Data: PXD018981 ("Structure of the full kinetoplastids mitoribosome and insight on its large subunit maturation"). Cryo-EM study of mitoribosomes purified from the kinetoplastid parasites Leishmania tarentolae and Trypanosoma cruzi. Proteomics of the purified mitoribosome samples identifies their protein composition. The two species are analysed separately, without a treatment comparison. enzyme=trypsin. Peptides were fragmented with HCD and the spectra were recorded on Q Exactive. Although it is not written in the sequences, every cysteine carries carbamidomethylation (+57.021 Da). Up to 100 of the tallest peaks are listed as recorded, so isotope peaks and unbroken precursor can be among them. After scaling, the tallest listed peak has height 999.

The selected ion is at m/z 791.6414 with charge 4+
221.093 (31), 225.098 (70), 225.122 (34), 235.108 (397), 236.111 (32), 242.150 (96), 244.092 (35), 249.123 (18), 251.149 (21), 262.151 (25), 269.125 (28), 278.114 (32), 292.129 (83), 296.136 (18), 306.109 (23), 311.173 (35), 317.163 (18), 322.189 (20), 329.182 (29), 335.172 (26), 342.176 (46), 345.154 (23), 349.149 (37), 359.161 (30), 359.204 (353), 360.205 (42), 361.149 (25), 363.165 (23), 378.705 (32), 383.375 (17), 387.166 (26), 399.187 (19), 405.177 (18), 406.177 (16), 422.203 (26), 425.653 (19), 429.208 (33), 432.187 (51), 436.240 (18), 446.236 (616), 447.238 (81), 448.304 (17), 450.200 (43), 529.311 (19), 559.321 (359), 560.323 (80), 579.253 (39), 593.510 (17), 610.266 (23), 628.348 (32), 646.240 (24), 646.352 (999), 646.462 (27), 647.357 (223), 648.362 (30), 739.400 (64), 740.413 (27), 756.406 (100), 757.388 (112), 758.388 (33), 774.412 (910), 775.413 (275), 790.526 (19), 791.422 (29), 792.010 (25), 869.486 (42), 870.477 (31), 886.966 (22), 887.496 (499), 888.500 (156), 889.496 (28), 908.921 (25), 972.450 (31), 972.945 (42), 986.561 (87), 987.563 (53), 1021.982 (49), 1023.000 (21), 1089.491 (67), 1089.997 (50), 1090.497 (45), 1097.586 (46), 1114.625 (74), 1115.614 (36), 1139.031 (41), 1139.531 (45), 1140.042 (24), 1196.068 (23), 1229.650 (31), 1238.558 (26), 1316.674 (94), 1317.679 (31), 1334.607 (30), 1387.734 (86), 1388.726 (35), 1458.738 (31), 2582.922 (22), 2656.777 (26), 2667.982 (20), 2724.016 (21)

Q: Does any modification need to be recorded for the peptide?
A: None to report.

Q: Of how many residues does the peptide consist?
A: Peptide length = 30 residues.

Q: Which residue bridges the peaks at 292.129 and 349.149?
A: Taking the difference yields 57.020, in agreement with glycine (G), residue mass 57.021.

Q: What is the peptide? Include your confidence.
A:
#1 AYGGTFSQSIGERVDHAASDQVLQSLSPSR (confident)

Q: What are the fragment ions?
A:
y2 262.15
y3 359.20
y4 446.24
y5 559.32
y6 646.35
y7 774.41
y8 887.50
y9 986.56
y10 1114.63
y11 1229.65
y12 1316.67
b2 235.11
b3 292.13
b4 349.15
b5 450.20
b21++ 1089.49
b22++ 1139.03
y3-NH3 342.18
y4-NH3 429.21
y6-H2O 628.35
y7-H2O 756.41
y7-NH3 757.39
y7-H2O++ 378.71
y8-H2O 869.49
y10-NH3 1097.59
b5-H2O 432.19
b6-H2O 579.25
a5 422.20
YG internal 221.09
LQ internal 242.15
DQ internal 244.09
TF internal 249.12
YGG internal 278.11
QSI-H2O internal 311.17
QSI internal 329.18
FSQ-H2O internal 345.15
FSQ internal 363.17
b2 M+1 236.11
y3 M+1 360.21
y4 M+1 447.24
y5 M+1 560.32
y6 M+1 647.36
y6 M+2 648.36
y7-NH3 M+1 758.39
y7 M+1 775.41
y8 M+1 888.50
y8 M+2 889.50
y9 M+1 987.56
b21++ M+1 1090.00
b21++ M+2 1090.50
b22++ M+1 1139.53
b22++ M+2 1140.04
y12 M+1 1317.68

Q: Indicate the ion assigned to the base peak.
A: The peak at m/z 646.352 comes from y6, that is, the last 6 residues (SLSPSR), charge 1+.

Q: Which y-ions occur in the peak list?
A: y2, y3, y4, y5, y6, y7, y8, y9, y10, y11 and y12.

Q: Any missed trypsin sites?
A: The count is 1, after R13.